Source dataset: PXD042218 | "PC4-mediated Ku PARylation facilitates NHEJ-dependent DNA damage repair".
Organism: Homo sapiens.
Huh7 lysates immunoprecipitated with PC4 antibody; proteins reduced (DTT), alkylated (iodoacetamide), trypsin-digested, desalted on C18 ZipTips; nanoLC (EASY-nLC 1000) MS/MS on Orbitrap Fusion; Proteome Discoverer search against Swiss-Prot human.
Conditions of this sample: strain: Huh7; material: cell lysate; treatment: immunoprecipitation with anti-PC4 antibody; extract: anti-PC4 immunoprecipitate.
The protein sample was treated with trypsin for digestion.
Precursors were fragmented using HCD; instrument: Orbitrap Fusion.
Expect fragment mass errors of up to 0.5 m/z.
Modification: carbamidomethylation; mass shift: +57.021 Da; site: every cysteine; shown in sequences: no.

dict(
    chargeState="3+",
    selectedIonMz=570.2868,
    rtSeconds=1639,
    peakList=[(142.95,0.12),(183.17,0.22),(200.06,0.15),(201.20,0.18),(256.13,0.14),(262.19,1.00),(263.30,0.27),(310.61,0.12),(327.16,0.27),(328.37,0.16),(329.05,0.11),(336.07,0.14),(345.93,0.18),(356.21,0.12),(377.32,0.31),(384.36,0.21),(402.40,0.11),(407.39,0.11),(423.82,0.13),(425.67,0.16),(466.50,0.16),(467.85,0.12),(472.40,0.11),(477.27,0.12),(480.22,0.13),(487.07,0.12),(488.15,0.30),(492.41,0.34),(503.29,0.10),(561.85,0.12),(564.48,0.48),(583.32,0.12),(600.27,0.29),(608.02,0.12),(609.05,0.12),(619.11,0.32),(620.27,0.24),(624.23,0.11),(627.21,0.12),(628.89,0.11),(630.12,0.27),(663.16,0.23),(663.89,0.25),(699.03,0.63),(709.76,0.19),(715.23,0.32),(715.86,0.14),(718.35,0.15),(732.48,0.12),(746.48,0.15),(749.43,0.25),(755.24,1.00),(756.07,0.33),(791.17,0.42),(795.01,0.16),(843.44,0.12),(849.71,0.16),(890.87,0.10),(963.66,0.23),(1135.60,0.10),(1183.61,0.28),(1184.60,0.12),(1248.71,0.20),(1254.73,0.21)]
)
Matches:
1) KALAAAGYDVEKN[Deamidated]N[Deamidated]SR | secure
Modifications: deamidation on N13 and deamidation on N14
Molecular formula: C72H117N21O27
Calculated monoisotopic mass: 1707.8428 Da
Cleavages seen: 11 of 15
Assignments: b2-NH3 183.17, b2 200.06, y2 262.19, y3 377.32, b4 384.36, y13^3 466.50, y4 492.41, b7 or y10-H2O^2 583.32, y11-H2O^2 619.11, y13^2 699.03, y6-NH3 732.48, b8 746.48, y6 749.43, y14^2 755.24, y15^2 791.17, y8 963.66, y10 1183.61, y10+i 1184.60, y11 1254.73